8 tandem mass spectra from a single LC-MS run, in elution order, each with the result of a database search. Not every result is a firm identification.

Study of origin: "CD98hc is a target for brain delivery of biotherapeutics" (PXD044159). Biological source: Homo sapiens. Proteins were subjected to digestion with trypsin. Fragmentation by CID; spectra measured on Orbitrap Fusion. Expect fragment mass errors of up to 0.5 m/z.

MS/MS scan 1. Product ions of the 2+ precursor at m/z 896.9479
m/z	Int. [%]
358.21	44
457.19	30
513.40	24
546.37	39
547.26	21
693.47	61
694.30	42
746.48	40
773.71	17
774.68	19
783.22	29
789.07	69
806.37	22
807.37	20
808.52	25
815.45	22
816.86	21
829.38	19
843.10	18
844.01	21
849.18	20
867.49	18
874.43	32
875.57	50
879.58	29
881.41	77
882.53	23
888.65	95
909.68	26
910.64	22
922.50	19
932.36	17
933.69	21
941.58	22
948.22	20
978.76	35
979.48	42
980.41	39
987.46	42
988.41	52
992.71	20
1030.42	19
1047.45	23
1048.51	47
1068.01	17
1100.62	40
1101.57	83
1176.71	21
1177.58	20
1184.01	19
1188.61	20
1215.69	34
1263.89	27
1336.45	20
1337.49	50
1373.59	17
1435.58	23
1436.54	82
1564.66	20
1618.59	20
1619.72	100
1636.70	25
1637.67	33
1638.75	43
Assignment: [+229.1629]-QVC[+57.0215]EQLISGQ[+0.9840]MNR 70% or [+229.1629]-QVC[+57.0215]EQLISGQMN[+0.9840]R 20%
Positional isomers that this scan does not fully resolve.
Annotation for the first candidate: 693.47 [y6], 358.21 [b1], 987.46 [b6], 746.48 [b4], 1100.62 [b7], 874.43 [b5], 457.19 [b2], 1047.45 [y9], 1435.58 [y12], 806.37 [y7], 1176.71 [y10], 1336.45 [y11], 1030.42 [y9-NH3], 1373.59 [b10]

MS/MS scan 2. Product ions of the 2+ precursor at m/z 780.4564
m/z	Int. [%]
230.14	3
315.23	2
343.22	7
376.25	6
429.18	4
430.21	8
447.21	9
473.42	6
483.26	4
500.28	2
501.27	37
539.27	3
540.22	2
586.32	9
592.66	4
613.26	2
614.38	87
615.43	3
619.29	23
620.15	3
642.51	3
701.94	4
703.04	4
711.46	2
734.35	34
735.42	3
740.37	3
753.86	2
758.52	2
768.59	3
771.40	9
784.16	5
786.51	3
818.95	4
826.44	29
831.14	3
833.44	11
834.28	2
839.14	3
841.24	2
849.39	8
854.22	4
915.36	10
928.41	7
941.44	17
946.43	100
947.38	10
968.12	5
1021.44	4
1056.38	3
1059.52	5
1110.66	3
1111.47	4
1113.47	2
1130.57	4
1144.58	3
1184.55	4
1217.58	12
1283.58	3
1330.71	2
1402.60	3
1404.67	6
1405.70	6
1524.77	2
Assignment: [+229.1629]-LSAIPN[+0.9840]DTAAK[+229.1629] 99%
Annotation: 946.43 [y7], 614.38 [b4], 501.27 [b3], 734.35 [y5], 826.44 [b6], 619.29 [y4], 941.44 [b7], 1217.58 [y10], 947.38 [y7 13C], 586.32 [a4], 771.40 [precursor-H2O 2+], 447.21 [y2], 849.39 [y6], 928.41 [y7-H2O], 343.22 [b1], 376.25 [y1], 1059.52 [y8], 483.26 [b3-H2O], 1130.57 [y9], 429.18 [y2-H2O], 1184.55 [b10], 615.43 [b4 13C], 735.42 [y5 13C], 620.15 [y4 13C], 711.46 [b5], 500.28 [y3-H2O], 315.23 [a1]

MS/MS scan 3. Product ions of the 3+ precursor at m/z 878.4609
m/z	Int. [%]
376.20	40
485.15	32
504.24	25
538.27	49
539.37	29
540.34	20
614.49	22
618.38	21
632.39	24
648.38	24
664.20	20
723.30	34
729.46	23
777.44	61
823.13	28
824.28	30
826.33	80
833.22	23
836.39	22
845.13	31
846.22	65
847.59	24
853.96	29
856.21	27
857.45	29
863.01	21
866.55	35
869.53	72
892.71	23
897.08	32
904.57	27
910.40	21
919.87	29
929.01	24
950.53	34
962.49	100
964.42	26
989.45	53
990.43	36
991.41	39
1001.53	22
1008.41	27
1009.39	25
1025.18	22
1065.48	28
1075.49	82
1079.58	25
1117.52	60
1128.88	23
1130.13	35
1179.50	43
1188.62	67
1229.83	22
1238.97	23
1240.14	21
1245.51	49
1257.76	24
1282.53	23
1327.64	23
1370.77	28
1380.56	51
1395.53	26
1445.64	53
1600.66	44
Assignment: [+229.1629]-GVVYEGQLISIQQYGHQEVTR 90%
Annotation: 962.49 [b7], 1075.49 [b8], 826.33 [y7], 1188.62 [b9], 777.44 [b5], 1117.52 [y9], 989.45 [y8], 1445.64 [y12], 1245.51 [y10], 1179.50 [b19 2+], 990.43 [y8 13C], 1130.13 [b18 2+], 723.30 [y12 2+], 485.15 [b3], 919.87 [y16-H2O 2+], 823.13 [b13 2+], 1370.77 [b11-H2O], 1065.48 [b17 2+], 904.57 [b14 2+], 504.24 [y4], 929.01 [y16 2+], 648.38 [b4], 632.39 [y5], 836.39 [y14 2+], 1001.53 [b16 2+]

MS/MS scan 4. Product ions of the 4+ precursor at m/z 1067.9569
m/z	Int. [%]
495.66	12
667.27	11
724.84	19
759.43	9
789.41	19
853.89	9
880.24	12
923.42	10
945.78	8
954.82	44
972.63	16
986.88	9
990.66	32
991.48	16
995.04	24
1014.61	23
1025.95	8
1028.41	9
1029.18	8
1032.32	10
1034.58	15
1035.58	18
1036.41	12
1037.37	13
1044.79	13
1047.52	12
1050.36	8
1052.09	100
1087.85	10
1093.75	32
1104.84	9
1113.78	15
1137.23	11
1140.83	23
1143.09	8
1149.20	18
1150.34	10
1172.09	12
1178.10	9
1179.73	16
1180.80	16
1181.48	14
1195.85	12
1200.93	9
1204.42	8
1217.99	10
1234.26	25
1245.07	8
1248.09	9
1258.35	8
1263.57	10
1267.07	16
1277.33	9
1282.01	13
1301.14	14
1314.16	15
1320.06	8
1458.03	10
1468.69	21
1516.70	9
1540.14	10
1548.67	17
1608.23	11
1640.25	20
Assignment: [+229.1629]-MC[+57.0215]IPASFHC[+57.0215]DEESDC[+57.0215]PDRSDEFGC[+57.0215]M[+15.9949]PPQVVTPPR 98%
Annotation: 1052.09 [y18 2+], 954.82 [b14 2+], 990.66 [y9], 1093.75 [b25 3+], 995.04 [y17 2+], 1140.83 [b17 2+], 1468.69 [y25 2+], 1640.25 [b25 2+], 724.84 [b10 2+], 789.41 [b11 2+], 1548.67 [y26 2+], 991.48 [y9 13C], 972.63 [y9-H2O or b22 3+], 1301.14 [b31 3+], 1181.48 [y20 2+], 1282.01 [y22 2+], 667.27 [b9 2+], 1458.03 [b22 2+], 853.89 [b12 2+], 1320.06 [b20 2+]

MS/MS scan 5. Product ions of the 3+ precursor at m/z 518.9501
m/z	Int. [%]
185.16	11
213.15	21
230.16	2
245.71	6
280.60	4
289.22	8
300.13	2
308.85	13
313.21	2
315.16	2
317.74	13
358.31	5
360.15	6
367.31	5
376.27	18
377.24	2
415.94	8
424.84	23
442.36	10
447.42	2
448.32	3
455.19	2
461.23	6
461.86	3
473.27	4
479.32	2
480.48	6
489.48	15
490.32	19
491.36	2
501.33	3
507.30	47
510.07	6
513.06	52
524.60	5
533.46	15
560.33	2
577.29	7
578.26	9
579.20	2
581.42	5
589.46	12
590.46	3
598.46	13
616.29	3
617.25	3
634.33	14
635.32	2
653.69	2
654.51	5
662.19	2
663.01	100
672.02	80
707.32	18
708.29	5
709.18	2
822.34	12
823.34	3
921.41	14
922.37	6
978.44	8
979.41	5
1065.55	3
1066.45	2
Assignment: LVFFAEDVGSNK[+229.1629] 99%
Annotation: 663.01 [y10-H2O 2+], 672.02 [y10 2+], 513.06 [precursor-H2O 3+], 507.30 [b4], 424.84 [y6 2+], 213.15 [b2], 490.32 [y2], 707.32 [b6], 376.27 [y1], 533.46 [b10 2+], 489.48 [y7 2+], 634.33 [y4], 921.41 [b8], 598.46 [y9 2+], 317.74 [y4 2+], 589.46 [y9-H2O 2+], 822.34 [b7], 185.16 [a2], 578.26 [b5], 978.44 [b9], 289.22 [y3 2+], 577.29 [y3], 245.71 [y2 2+], 922.37 [b8 13C], 461.23 [b8 2+], 360.15 [b3], 367.31 [y5 2+], 581.42 [b11-H2O 2+], 979.41 [b9 13C], 708.29 [b6 13C], 473.27 [y2-NH3], 617.25 [y4-NH3], 616.29 [y4-H2O], 1065.55 [b10], 823.34 [b7 13C], 491.36 [y2 13C], 377.24 [y1 13C], 1066.45 [b10 13C], 579.20 [b5 13C], 635.32 [y4 13C]

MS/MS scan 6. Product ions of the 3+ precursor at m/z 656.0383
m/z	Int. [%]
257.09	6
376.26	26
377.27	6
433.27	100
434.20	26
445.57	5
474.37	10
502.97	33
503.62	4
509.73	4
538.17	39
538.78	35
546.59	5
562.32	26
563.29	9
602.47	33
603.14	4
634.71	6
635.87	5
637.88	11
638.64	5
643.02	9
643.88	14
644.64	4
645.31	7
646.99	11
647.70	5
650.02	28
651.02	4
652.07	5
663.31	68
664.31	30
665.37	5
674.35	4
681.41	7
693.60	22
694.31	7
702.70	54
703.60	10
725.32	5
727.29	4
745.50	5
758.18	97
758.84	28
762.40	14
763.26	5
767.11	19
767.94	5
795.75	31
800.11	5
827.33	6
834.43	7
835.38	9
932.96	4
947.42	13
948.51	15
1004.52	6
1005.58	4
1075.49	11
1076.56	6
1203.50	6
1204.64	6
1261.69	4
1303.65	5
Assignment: [+229.1629]-VLYNDLGAQVTEGK[+229.1629] with an M+1 precursor 65% or [+229.1629]-VLYN[+0.9840]DLGAQVTEGK[+229.1629] 15% or [+229.1629]-VLYNDLGAQ[+0.9840]VTEGK[+229.1629] 5%
Annotation for the first candidate: 433.27 [y2], 758.18 [b12-H2O 2+], 663.31 [y4], 702.70 [b11 2+], 538.17 [b8 2+], 602.47 [b9 2+], 502.97 [b7 2+], 795.75 [b13 2+], 664.31 [y4 13C], 650.02 [precursor-H2O 3+], 562.32 [y3], 376.26 [y1], 434.20 [y2 13C], 693.60 [b11-H2O 2+], 767.11 [b12 2+], 762.40 [y5], 947.42 [b6], 1075.49 [b8], 474.37 [b6 2+], 643.02 [b10-H2O 2+], 563.29 [y3 13C], 834.43 [b5], 645.31 [y4-H2O], 1076.56 [b8 13C], 1203.50 [b9], 377.27 [y1 13C], 1004.52 [b7], 763.26 [y5 13C], 509.73 [y8 2+], 1005.58 [b7 13C]

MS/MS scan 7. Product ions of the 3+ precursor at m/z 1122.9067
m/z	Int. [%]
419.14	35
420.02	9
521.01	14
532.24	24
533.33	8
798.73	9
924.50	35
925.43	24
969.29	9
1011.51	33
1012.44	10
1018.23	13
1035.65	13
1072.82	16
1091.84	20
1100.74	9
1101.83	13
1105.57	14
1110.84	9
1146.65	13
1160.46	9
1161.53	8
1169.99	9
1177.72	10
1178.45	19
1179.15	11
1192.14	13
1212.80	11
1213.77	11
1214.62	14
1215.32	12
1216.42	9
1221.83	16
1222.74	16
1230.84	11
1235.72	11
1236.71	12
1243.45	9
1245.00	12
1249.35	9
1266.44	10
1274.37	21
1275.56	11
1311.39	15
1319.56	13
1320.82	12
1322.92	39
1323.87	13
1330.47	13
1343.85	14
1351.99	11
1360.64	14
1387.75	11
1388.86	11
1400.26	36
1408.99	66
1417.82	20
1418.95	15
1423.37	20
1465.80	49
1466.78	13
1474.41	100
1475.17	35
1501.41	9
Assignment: [+229.1629]-PGPTQTLSPNGENNNDIIQDNNGTIIPFR with an M+1 precursor 70% or [+229.1629]-PGPTQTLSPN[+0.9840]GENNNDIIQDNNGTIIPFR 5%
Deamidation and a 13C precursor both add about 1 Da.
Annotation for the first candidate: 1474.41 [b26 2+], 1408.99 [b25-H2O 2+ or b12], 924.50 [b7], 419.14 [y3], 1011.51 [b8], 532.24 [y4], 925.43 [b7 13C], 1417.82 [b25 2+], 1178.45 [y21 2+], 1221.83 [y22 2+], 1072.82 [y19 2+], 1146.65 [y10], 1387.75 [y12], 1388.86 [y12 13C], 1012.44 [b8 13C], 1110.84 [b19 2+], 420.02 [y3 13C], 533.33 [y4 13C]

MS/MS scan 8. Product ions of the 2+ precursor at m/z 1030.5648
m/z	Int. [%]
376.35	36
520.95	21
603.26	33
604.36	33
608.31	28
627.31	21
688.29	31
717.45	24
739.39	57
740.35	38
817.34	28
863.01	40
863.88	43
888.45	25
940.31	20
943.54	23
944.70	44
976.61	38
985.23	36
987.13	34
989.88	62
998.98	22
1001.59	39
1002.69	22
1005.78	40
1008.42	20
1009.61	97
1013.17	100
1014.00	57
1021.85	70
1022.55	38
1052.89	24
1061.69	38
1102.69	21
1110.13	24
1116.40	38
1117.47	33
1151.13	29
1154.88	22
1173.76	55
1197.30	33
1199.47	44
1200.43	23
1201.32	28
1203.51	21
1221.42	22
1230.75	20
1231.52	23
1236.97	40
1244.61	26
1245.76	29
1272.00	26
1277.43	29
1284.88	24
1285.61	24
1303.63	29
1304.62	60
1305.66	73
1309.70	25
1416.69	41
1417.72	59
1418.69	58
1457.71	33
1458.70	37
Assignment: [+229.1629]-DTLQ[+0.9840]EANDILNNLK[+229.1629] 75%
Annotation: 1021.85 [precursor-H2O 2+], 1458.70 [b11 13C], 376.35 [y1], 603.26 [y3], 1457.71 [b11], 688.29 [b4], 817.34 [b5], 888.45 [b6], 717.45 [y4], 943.54 [y6], 520.95 [y7-H2O 2+], 1230.75 [b9]